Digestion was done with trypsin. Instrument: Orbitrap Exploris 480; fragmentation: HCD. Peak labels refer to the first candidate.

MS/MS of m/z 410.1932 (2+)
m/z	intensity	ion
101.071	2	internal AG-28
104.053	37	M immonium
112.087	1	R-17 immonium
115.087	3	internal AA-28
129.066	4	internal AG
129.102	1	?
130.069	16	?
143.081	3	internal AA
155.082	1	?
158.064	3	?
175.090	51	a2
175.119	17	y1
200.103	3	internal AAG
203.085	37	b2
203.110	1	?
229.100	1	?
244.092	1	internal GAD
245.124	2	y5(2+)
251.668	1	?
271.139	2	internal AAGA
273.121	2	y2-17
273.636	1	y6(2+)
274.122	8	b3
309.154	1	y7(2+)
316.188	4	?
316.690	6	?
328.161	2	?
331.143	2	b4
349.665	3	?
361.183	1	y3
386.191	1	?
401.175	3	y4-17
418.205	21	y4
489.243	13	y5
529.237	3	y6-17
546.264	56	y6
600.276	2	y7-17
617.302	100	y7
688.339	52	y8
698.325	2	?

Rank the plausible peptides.
MAAGAGADR
Confidence: 0.99